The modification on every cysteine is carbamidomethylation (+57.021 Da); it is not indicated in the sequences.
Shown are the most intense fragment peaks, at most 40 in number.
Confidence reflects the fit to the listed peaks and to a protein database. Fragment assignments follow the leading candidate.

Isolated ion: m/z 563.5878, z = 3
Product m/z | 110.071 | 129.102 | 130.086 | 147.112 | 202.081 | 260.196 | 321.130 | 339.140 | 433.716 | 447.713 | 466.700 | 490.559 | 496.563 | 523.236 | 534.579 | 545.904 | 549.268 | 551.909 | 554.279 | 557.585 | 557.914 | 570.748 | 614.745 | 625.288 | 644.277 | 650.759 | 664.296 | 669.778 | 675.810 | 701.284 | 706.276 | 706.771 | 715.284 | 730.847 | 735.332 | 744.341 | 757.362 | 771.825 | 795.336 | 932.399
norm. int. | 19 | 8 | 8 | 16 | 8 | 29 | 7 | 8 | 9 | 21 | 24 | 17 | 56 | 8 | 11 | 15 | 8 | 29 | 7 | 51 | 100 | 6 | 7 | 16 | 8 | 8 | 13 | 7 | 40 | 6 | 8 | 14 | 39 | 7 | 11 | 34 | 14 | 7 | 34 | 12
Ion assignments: 147.11 y1, 260.20 y2, 549.27 y4, 664.30 y5, 795.34 y6, 932.40 y7, 466.70 y7 2+, 625.29 y10 2+, 675.81 y11 2+, 744.34 y12 2+, 496.56 y12 3+, 534.58 y13 3+, 202.08 b2, 339.14 b3, 644.28 b6, 757.36 b7, 447.71 b8 2+, 570.75 b10 2+, 650.76 b11 2+, 715.28 b12 2+, 771.83 b13 2+, 129.10 y1-H2O, 130.09 y1-NH3, 735.33 y12-H2O 2+, 321.13 b3-H2O, 706.28 b12-H2O 2+, 706.77 b12-NH3 2+, 557.59 precursor-H2O 3+, 557.91 precursor-NH3 3+, 110.07 imm(H)
Plausible peptides:
#1 SNHTGFLHMDCEIK: high, 99%
PTMs: only the fixed ones
Molecular formula: C71H109N21O23S2
Calculated mass: 1687.7447 Da
Precursor error: -1.8 ppm
Intensity explained: 85%
Measured neutral mass: 1687.742 Da

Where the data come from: Sample details: run type: standard. Tandem mass spectra were obtained by HCD. Sample: chemically synthesised peptides.